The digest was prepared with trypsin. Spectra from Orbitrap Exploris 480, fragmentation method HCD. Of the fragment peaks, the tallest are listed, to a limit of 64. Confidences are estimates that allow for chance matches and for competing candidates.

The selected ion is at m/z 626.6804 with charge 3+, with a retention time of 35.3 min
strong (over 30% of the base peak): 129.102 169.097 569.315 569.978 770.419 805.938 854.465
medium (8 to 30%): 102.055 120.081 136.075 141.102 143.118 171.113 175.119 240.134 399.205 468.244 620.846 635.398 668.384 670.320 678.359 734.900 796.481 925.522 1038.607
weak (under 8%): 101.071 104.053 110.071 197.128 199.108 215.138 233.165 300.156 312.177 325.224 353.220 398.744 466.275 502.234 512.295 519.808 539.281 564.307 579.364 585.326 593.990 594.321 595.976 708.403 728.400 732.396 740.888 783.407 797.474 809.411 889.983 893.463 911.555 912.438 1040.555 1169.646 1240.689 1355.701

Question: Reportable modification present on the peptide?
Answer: Modifications to report: none.

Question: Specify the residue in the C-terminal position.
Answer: Arginine, symbol R.

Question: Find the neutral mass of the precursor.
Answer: Applying (m/z − 1.00728) × 3 yields 1877.019 Da.

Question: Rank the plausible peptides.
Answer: VAPAALDAMIEKVGLSHR - 99%

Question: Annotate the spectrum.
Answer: immonium E 102.055, immonium M 104.053, immonium H 110.071, internal AP-CO 141.102, a2 143.118, internal AP 169.097, b2 171.113, y1 175.119, internal APA 240.134, internal ALD 300.156, y2 312.177, internal PAAL 353.220, y7^2+ 398.744, internal PAALD 468.244, y4 512.295, y9^2+ 519.808, internal PAALDA 539.281, y5 569.315, y16^3+ 569.978, y10^2+ 585.326, y11^2+ 620.846, y6 668.384, y12^2+ 678.359, y13^2+ 734.900, y14^2+ 770.419, y7 796.481, y15^2+ 805.938, y16^2+ 854.465, y17^2+ 889.983, y8 925.522, y9 1038.607, y10 1169.646, y11 1240.689, y12 1355.701